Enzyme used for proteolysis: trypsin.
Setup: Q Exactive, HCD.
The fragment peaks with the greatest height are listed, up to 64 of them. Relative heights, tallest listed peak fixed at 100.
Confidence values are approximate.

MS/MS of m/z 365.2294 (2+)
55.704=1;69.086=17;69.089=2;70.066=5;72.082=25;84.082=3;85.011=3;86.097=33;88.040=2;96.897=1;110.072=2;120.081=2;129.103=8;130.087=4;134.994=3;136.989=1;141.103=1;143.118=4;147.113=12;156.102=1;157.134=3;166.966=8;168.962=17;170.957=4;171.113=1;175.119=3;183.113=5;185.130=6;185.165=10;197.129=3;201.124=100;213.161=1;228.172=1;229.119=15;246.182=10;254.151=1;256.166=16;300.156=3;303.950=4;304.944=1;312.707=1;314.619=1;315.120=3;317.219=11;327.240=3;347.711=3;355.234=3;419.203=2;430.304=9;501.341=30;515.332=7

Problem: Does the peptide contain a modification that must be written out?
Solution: No reportable modification.

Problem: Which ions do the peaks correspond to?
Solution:
147.113 → y1 +K
246.182 → y2 +V
317.219 → y3 +A
430.304 → y4 +L
501.341 → y5 +A
229.119 → b2 +DL
300.156 → b3 +A
129.103 → y1-H2O
130.087 → y1-NH3
228.172 → y2-H2O
88.040 → a1
201.124 → a2
143.118 → int(AV-CO)
157.134 → int(LA-CO)
171.113 → int(AV)
185.130 → int(LA)
256.166 → int(ALA)
355.234 → int(ALAV)
72.082 → imm V
84.082 → imm K-NH3
86.097 → imm L/I

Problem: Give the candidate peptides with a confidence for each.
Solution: DLALAVK
Estimated confidence: very high

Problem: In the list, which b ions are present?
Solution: b2 and b3.